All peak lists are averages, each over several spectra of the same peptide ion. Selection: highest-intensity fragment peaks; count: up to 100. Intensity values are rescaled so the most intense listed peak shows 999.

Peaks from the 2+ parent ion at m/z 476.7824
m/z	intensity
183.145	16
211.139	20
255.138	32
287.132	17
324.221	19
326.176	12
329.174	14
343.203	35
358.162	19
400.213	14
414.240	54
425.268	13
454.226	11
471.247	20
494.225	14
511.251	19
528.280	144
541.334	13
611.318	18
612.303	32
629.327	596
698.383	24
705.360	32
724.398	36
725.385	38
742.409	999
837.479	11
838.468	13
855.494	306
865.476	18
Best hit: PIITNAAPR
Conf.: 0.99
Close rivals: none close
Elemental formula: C42H73N13O12 | Bond coverage: 6 of 8 | Order not shown by the fragments: A7-R9
What each peak is: a2 183.145, b2 211.139, y2-NH3 255.138, internal TNA 287.132, b3 324.221, y3-NH3 326.176, internal ITN 329.174, y3 343.203, internal TNAA 358.162, internal ITNA 400.213, y4 414.240, b4 425.268, y5-NH3 511.251, y5 528.280, y6-H2O 611.318, y6-NH3 612.303, y6 629.327, y7-H2O 724.398, y7-NH3 725.385, y7 742.409, y8-H2O 837.479, y8-NH3 838.468, y8 855.494

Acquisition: Sample origin: Zea mays. Fragmented using CID.